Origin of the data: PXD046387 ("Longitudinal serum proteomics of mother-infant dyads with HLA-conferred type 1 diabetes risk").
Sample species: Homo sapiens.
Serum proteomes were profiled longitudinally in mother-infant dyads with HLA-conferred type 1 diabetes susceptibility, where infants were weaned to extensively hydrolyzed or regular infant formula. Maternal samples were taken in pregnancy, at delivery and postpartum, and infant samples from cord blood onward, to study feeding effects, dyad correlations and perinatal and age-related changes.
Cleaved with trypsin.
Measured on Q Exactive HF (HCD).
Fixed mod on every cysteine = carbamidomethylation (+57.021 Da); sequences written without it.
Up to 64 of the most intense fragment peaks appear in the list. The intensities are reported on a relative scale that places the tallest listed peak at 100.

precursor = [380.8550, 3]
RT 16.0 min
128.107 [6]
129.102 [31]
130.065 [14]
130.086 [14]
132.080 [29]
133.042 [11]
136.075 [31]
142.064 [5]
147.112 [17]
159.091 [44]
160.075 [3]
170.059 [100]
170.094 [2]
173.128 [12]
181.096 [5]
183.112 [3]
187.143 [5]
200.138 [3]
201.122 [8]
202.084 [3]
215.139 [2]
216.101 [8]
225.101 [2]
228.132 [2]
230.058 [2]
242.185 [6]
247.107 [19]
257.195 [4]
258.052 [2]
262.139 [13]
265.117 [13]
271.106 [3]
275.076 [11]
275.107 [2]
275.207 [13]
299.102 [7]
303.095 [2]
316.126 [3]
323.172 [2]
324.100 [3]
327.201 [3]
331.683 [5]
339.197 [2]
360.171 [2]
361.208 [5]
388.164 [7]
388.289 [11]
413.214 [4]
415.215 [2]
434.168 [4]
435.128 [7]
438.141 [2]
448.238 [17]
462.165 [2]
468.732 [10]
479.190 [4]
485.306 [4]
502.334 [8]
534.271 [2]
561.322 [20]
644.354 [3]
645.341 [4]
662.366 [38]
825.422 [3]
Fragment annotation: 147.112 [y1 +K], 275.207 [y2 +K], 388.289 [y3 +L], 502.334 [y4 +N], 662.366 [y5 +C], 331.683 [y5^2], 825.422 [y6 +Y], 413.214 [y6^2], 316.126 [b2 +WE], 479.190 [b3 +Y], 129.102 [y1-H2O], 130.086 [y1-NH3], 257.195 [y2-H2O], 485.306 [y4-NH3], 645.341 [y5-NH3], 323.172 [y5-NH3^2], 468.732 [y7-H2O^2], 388.164 [internal-CNL], 438.141 [internal-YCN], 133.042 [imm(C(cam))], 136.075 [imm(Y)], 159.091 [imm(W)]
Ranked matches:
  WEYCNLKK [99%]
Elemental formula: C52H77N13O14S | Theoretical neutral mass: 1139.5434 Da | Precursor mass error: -0.2 ppm | Explained intensity: 43% | Backbone bonds with an ion: 6 of 7 | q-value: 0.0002 | Source protein: Plasminogen (PLG, P00747) | Position in protein: 446-453 | Residues the ladder does not order: W1-E2